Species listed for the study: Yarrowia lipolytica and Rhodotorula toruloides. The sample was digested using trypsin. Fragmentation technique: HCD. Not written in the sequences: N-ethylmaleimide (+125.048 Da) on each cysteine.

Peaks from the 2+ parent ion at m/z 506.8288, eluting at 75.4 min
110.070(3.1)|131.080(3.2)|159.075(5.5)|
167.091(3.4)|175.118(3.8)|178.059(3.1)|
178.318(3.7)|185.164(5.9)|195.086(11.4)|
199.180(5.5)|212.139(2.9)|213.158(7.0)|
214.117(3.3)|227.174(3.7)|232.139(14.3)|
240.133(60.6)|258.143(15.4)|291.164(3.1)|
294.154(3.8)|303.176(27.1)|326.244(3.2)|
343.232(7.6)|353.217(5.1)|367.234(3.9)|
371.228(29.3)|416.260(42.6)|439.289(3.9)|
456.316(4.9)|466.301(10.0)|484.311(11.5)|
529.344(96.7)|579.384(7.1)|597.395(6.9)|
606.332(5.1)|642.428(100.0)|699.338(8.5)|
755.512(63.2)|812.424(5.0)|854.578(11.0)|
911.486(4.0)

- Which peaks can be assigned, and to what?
  131.080	a2
159.075	b2
175.118	y1
185.164	int VL-CO
199.180	int LI-CO
213.158	int VL
227.174	int LI
232.139	y2
240.133	b3-H2O
258.143	b3
303.176	y3
326.244	int VLI
343.232	a4
353.217	b4-H2O
371.228	b4
416.260	y4
456.316	a5
466.301	b5-H2O
484.311	b5
529.344	y5
579.384	b6-H2O
597.395	b6
642.428	y6
755.512	y7
854.578	y8

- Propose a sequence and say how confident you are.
  1. GTVLILLAGR 0.99